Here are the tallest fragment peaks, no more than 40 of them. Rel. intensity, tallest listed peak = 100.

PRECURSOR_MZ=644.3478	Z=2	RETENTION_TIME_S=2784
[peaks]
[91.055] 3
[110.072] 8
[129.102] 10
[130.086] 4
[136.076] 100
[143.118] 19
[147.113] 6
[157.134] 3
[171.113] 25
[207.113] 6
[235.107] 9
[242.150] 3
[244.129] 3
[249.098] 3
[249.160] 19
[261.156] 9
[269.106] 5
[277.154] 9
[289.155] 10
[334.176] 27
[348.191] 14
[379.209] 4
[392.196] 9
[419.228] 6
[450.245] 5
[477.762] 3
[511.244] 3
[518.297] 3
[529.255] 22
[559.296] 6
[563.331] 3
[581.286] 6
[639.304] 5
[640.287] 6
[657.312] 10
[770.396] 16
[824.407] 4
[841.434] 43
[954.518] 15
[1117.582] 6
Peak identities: imm. Y 136.076 | y_7+ 841.434 | b_3+ 334.176 | b_2+ 171.113 | y_4+ 529.255 | a_2+ 143.118 | internal YL-CO 249.160 | y_6+ 770.396 | y_8+ 954.518 | internal AYL 348.191 | y_1-H2O+ 129.102 | y_5+ 657.312 | internal AY 235.107 | internal YL 277.154 | y_2+ 261.156 | y_3+ 392.196 | imm. H 110.072 | y_9+ 1117.582 | y_5-NH3+ 640.287 | internal AY-CO 207.113 | y_1+ 147.113 | y_9++ 559.296 | internal AYLA 419.228 | internal HM 269.106 | internal ALQH 450.245 | y_7-NH3+ 824.407 | y_1-NH3+ 130.086 | internal LQH 379.209 | y_8++ 477.762 | internal LQ 242.150 | y_4-H2O+ 511.244 | b_5+ 518.297 | y_2-NH3+ 244.129
Best candidate: VAYLALQHMNK
Confidence: high
Lower-ranked matches: none found
Modifications: none | Formula: C58H94N16O15S | Theoretical neutral mass: 1286.6805 Da | Intensity explained: 93% | Cleavages seen: 9 of 10 | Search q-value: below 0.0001 | From protein: 15-hydroxyprostaglandin dehydrogenase [NAD(+)] (LOC127363653, A0A8C4EY90) | Protein's organism: Dicentrarchus labrax

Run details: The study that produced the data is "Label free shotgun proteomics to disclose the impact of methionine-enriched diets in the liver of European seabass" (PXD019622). The specimen is from Dicentrarchus labrax. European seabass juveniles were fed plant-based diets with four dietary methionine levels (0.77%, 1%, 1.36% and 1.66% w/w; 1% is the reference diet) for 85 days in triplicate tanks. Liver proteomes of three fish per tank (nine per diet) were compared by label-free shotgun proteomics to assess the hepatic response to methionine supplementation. The sample: material: liver; time: 85 days of feeding. Proteolysis: trypsin. MS/MS acquired on Q Exactive.